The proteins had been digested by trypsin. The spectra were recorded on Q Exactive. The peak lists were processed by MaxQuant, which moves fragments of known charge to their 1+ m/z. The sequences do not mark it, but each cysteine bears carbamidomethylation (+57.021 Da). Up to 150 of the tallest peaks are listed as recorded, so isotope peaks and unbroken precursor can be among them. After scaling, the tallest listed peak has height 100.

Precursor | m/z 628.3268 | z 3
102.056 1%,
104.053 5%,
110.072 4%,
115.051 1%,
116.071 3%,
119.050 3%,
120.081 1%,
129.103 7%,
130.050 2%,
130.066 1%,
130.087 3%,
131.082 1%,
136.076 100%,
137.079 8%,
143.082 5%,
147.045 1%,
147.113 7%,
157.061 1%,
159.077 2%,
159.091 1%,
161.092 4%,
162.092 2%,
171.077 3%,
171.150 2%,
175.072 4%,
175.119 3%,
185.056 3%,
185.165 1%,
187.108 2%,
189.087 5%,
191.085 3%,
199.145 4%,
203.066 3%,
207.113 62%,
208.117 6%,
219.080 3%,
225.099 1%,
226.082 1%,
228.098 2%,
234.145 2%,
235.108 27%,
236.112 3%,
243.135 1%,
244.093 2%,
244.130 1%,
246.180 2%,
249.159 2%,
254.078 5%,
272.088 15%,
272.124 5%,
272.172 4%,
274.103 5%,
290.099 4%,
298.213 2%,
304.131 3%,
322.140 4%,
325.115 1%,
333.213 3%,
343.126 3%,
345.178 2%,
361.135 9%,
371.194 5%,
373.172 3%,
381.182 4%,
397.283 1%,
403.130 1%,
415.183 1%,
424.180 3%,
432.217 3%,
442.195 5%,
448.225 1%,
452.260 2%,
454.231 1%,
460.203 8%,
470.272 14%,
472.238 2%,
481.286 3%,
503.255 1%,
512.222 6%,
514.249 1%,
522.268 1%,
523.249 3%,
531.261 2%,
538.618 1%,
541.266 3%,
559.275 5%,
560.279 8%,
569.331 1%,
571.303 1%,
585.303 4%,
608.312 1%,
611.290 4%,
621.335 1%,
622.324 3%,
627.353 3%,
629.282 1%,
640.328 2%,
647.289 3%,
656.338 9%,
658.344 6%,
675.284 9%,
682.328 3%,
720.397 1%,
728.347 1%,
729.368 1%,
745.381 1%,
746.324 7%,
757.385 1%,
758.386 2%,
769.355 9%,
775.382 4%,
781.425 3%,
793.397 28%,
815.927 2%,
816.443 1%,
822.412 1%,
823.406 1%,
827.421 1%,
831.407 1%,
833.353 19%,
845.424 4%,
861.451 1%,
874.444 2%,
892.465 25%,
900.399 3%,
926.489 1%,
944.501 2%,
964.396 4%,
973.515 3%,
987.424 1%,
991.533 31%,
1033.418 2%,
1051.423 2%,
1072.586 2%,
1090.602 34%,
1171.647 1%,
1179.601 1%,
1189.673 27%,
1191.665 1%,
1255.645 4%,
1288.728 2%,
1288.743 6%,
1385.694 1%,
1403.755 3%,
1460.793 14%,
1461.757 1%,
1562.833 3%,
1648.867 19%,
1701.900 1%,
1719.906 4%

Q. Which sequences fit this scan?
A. YASTGDVVVVVHADHSVK
Reliability: 99%

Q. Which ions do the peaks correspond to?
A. 110.072 immonium H, 129.103 y1-H2O, 130.087 y1-NH3, 131.082 int AS-CO, 136.076 immonium Y, 137.079 immonium Y 13C, 147.113 y1, 159.077 int AS, 161.092 int ST-CO, 171.077 int ST-H2O, 171.150 int VV-CO, 187.108 int SV, 189.087 int ST, 199.145 int VV, 207.113 a2, 208.117 a2 13C, 225.099 int HS, 235.108 b2, 236.112 b2 13C, 246.180 y2, 272.124 int GDV, 274.103 int TGD, 298.213 int VVV, 304.131 b3-H2O, 322.140 b3, 333.213 y3, 361.135 int STGD, 371.194 int GDVV, 373.172 int TGDV, 397.283 int VVVV, 452.260 y4-H2O, 470.272 y4, 585.303 y5, 622.324 precursor-H2O^3, 656.338 y6, 775.382 y7-H2O, 781.425 y15^2, 793.397 y7, 815.927 y16-H2O^2, 892.465 y8, 991.533 y9, 1090.602 y10, 1189.673 y11, 1288.743 y12, 1403.755 y13, 1460.793 y14, 1648.867 y16, 1701.900 y17-H2O, 1719.906 y17

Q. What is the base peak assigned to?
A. Peak at m/z 136.076, assigned immonium Y: the immonium ion of tyrosine.

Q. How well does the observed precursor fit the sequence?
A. The expected m/z is 628.3268, making the error +0.1 ppm.

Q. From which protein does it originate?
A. Pyruvate kinase 1 (PYK1, P30615), residues 470 to 487 (not unique: other genes encoding it, 1).